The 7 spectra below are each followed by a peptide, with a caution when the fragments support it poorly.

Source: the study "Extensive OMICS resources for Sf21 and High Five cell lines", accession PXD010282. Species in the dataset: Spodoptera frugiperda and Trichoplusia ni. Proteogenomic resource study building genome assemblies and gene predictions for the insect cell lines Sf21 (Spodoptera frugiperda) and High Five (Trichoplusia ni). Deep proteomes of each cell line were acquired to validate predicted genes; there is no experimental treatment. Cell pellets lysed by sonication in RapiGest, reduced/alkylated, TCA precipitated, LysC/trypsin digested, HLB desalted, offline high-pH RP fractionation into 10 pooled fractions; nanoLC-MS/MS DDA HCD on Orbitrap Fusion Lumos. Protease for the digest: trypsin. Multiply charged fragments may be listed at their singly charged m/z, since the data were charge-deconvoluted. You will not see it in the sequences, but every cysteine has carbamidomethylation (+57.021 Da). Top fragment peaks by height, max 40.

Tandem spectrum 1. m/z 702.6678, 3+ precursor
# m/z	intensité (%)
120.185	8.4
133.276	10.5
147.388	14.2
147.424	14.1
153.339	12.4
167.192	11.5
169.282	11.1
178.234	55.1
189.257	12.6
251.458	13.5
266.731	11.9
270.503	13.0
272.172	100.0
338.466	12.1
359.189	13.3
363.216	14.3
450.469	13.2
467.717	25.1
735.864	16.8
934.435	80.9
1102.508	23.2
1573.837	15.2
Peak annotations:
359.189  y3
363.216  PHK internal
467.717  y8^2
735.864  b14^2
934.435  y8
1102.508  y10
Putative IDs:
  TNPHKPDDVPAPNSYNPDK	0.60
  other	0.40

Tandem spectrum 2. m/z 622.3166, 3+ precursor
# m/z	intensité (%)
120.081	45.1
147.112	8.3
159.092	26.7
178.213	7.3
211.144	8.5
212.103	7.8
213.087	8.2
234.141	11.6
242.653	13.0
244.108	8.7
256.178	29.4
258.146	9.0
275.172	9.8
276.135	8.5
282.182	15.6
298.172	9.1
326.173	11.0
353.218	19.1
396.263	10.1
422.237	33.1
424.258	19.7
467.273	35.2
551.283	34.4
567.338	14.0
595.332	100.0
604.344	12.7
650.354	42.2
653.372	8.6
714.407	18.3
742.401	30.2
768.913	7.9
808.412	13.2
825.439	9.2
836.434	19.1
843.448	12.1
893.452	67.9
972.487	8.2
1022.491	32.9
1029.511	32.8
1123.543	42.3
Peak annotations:
120.081  b2-NH3^2
147.112  y1
159.092  Imm-W
212.103  PN internal
234.141  b4^2
244.108  GW internal
256.178  b2
258.146  y2-NH3
275.172  y2
276.135  QF internal
298.172  b5^2
422.237  y3
467.273  b4
551.283  y4
567.338  a5
595.332  b5
650.354  y5
714.407  a6
742.401  b6
825.439  b7-H2O
836.434  y6
843.448  b7
893.452  y7
972.487  b8
1022.491  y8
1029.511  b9
1123.543  y9
Putative IDs:
  RVPNQFTEGWVEFQK	0.99
Formula: C86H125N23O24; Monoisotopic mass: 1863.9268 Da; Explained intensity: 82%

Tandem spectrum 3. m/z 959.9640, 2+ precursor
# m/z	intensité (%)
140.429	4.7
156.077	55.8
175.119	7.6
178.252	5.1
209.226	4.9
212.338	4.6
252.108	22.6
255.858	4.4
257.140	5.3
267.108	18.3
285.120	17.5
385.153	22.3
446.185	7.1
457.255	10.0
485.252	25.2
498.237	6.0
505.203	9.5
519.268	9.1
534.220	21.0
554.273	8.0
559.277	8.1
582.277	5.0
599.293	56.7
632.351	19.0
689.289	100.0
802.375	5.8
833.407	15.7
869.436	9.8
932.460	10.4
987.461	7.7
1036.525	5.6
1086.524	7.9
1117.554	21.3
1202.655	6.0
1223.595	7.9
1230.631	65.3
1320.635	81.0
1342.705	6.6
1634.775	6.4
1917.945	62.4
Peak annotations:
156.077  y1
252.108  HN internal
267.108  y2-H2O
285.120  y2
457.255  a4
485.252  b4
505.203  y4
519.268  PHVNA internal
534.220  PSGYE internal
559.277  b10^2
599.293  b5
632.351  PHVNAL internal
689.289  y6
802.375  y7
833.407  b7
987.461  y9
1086.524  y10
1117.554  b10
1223.595  y11
1230.631  b11
1320.635  y12
Putative IDs:
  SLFHNPHVNALPSGYEH	0.99
Formula: C87H123N25O25; Monoisotopic mass: 1917.9122 Da; Explained intensity: 75%

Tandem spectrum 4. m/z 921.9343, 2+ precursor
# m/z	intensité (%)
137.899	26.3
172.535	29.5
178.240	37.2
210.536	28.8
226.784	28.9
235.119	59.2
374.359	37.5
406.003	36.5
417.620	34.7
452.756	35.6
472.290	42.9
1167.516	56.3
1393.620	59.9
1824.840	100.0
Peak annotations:
235.119  b2
1167.516  y10
1393.620  y12
Putative IDs:
  HPSKPEPSGECHPDLR	0.60
  other	0.40

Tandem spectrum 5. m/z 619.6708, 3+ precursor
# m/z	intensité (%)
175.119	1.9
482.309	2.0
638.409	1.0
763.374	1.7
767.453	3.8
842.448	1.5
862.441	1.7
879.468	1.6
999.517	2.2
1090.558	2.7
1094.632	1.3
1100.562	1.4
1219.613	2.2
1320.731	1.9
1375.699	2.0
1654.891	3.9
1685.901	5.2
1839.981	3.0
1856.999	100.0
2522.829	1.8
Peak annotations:
175.119  y1
482.309  y4
638.409  y5
763.374  b7
767.453  y6
862.441  b8
879.468  y7-NH3
1090.558  b10
1094.632  y9
1320.731  y11
1375.699  b12
1685.901  y14-NH3
1856.999  precursor
Putative IDs:
  GPPREPEVVEERPPLR	0.90
Formula: C81H133N25O25; Monoisotopic mass: 1855.9904 Da; Explained intensity: 89%

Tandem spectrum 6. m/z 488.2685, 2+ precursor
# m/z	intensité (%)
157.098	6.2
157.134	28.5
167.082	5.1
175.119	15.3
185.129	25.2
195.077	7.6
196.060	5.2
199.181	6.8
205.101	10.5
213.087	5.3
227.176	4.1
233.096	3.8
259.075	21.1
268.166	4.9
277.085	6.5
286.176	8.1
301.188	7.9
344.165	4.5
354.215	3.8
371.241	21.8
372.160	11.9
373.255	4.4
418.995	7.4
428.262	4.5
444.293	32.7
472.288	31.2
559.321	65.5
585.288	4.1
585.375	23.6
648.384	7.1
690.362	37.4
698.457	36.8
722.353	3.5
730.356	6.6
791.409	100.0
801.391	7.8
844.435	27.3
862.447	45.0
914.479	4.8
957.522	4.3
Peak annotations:
157.134  a2
175.119  y1
185.129  b2
205.101  TM-CO internal
233.096  TM internal
268.166  b3-H2O
286.176  b3
373.255  y3
444.293  y4
559.321  y5
690.362  y6
791.409  y7
844.435  y8-H2O
862.447  y8
Putative IDs:
  LATMDAVVR	0.99
Formula: C41H74N12O13S; Monoisotopic mass: 974.5219 Da; Explained intensity: 61%

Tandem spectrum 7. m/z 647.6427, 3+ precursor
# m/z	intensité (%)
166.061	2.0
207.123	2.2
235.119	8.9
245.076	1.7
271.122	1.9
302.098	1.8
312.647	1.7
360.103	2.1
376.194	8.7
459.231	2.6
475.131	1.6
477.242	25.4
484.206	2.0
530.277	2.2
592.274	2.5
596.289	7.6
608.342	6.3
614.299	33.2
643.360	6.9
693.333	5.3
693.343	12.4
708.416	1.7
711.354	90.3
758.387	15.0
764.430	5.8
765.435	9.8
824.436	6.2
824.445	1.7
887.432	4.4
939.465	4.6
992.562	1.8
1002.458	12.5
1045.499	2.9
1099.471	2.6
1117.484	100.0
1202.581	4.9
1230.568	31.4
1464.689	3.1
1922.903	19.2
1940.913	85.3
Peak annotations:
207.123  PH-CO internal
235.119  PH internal
245.076  DE internal
271.122  b2-NH3
360.103  DED internal
376.194  y4
459.231  y5-H2O
475.131  DEDD internal
477.242  y5
530.277  b4
592.274  y11^2
596.289  y6-H2O
614.299  y6
643.360  b5
693.343  y7-H2O
711.354  y7
758.387  b6
824.436  y8
887.432  b7
939.465  y9
1002.458  b8
1099.471  b9-H2O
1117.484  b9
1230.568  b10
1464.689  b12
1940.913  precursor
Putative IDs:
  MRELLDEDDLPHTGSGR	0.99
Formula: C79H129N25O30S; Monoisotopic mass: 1939.9058 Da; Explained intensity: 88%